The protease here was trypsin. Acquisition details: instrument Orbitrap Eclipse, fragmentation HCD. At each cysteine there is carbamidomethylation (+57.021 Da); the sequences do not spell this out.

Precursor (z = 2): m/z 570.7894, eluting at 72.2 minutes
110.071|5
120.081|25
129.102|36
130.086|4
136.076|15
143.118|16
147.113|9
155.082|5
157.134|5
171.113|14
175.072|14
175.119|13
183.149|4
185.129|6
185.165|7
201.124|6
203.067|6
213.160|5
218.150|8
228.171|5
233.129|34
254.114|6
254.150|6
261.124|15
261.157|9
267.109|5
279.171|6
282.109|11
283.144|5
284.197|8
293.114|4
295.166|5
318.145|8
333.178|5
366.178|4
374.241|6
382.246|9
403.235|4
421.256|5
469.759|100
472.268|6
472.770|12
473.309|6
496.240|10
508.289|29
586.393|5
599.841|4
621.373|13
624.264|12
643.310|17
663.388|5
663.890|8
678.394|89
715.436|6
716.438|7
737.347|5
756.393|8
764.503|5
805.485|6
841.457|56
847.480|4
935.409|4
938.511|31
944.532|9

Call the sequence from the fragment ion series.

The precursor's neutral mass is 1139.564 Da, given m/z 570.7894 and charge 2+.

Stepping through the y ions from the C-terminus, beginning from water plus a proton (19.018):
y1 175.119: +156.101 = R
y3 421.256: +246.137 = a gap that could be F + V
y4 508.289: +87.033 = S
y5 621.373: +113.084 = L/I
y6 678.394: +57.021 = G
y7 841.457: +163.063 = Y
y8 938.511: +97.054 = P
From the last y ion to the intact peptide (MH+): 202.06 = a gap that could be A + M, or D + S

These steps get as far as [202.06]PYGLS[246.137]R, leaving the gaps open. I and L are not distinguished.

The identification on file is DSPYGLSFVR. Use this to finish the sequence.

DS weighs 202.059, for the gap of 202.06.
FV weighs 246.137, for the gap of 246.137.
Total: 1139.561 Da calculated, 1139.564 Da from the precursor.

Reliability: 99%
Fragment assignments: imm(F) at 120.081, imm(Y) at 136.076, a2 at 175.072, y1 at 175.119, internal-LS at 201.124, b2 at 203.067, internal-PY-CO at 233.129, internal-PY at 261.124, b3-H2O at 282.109, internal-PYG at 318.145, y3 at 421.256, y8²⁺ at 469.759, y4 at 508.289, y5 at 621.373, y6 at 678.394, y7 at 841.457, y8 at 938.511
Further peaks fit a co-eluting peptide: VAIVKPGVPMEIVLNK, 3+, precursor 569.68. Ions: y1 at 147.113, b2 at 171.113, y2 at 261.157, b3 at 284.197, y3 at 374.241, y4 at 473.309, y5 at 586.393, y6 at 715.436, b8 at 764.503